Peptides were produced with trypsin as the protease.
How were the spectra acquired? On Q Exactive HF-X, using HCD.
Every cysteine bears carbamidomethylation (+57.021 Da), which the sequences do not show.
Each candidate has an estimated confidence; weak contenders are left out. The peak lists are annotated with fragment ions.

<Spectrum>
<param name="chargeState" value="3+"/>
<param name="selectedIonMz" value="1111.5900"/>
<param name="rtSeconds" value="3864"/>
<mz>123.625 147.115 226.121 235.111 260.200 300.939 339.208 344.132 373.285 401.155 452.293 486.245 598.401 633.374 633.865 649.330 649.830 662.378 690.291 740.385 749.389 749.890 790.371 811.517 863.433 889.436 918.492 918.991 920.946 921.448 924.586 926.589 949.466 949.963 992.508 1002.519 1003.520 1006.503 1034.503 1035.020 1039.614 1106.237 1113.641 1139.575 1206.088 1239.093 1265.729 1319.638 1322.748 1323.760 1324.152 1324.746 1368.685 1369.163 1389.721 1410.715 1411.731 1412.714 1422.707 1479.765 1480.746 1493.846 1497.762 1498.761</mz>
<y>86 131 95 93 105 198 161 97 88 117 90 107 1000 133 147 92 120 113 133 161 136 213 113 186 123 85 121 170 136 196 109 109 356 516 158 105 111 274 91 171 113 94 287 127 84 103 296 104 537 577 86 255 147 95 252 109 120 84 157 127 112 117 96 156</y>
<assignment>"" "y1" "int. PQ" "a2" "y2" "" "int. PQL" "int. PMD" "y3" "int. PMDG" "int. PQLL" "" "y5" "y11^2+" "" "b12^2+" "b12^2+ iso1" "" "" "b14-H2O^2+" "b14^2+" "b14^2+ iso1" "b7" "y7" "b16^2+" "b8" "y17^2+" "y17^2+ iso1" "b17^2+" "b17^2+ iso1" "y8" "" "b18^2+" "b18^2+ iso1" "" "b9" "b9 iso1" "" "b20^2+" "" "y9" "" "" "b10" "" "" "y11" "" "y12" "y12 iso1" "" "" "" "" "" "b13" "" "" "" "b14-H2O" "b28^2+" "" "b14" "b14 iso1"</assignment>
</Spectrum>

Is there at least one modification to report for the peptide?
No.

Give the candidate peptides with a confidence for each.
{"DFGGLYHVLHGTISPMDGIGPEDINVPQLLK": "confident"}

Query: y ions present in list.
y1, y2, y3, y5, y7, y8, y9, y11, y12 and y17.

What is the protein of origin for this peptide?
Recombination protein RecR (recR, A0A1D2KF78, Brochothrix thermosphacta), residues 99 to 129.

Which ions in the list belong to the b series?
b7, b8, b9, b10, b12, b13, b14, b16, b17, b18, b20 and b28.